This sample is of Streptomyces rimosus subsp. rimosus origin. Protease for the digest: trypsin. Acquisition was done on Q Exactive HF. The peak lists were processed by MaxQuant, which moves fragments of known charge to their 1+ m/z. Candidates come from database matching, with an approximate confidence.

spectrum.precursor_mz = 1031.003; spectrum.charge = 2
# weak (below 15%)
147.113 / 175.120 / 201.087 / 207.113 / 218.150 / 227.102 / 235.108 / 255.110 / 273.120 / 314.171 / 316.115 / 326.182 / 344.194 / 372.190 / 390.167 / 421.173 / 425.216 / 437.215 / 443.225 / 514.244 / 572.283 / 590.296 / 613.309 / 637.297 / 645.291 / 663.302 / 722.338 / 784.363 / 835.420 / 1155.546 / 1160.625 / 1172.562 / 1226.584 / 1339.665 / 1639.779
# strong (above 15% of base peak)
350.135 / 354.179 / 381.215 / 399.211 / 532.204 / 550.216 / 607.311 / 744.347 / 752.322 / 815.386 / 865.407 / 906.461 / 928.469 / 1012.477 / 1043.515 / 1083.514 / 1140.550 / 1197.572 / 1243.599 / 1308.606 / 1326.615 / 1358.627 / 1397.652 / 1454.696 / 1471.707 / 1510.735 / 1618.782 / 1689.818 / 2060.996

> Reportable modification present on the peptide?
None.

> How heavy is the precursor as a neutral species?
Computed: 2059.991 Da. Method: (m/z − 1.00728) × 2.

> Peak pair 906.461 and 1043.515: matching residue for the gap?
Measured gap 137.054 versus residue mass 137.059: a match to histidine (H).

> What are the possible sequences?
AGGSVAFIDAEHALDPEYAK, very strong, 99%

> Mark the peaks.
y5 (607.31); b15 (1454.70); precursor (2061.00); y12 (1358.63); y15 (1689.82); y14 (1618.78); y13 (1471.71); y9 (1043.52); y3 (381.22); b5-H2O (354.18); y11 (1243.60); y8 (906.46); b6-H2O (425.22); y6 (722.34); b13 (1226.58); int(DAE) (316.12); b4 (273.12); b4-H2O (255.11); b14 (1339.67); b6 (443.23); b7-H2O (572.28); a5 (344.19); y7 (835.42); y2 (218.15); int(PEY) (390.17); b12 (1155.55); int(YA-CO) (207.11); b5 (372.19); int(YA) (235.11); b7 (590.30); int(AE) (201.09); y10 (1172.56); y1 (147.11); int(HALD) (437.22); int(PE) (227.10)

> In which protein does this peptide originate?
Protein RecA (recA, A0ABY3YXJ4), residues 86 to 105.

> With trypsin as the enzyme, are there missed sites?
Count: 0.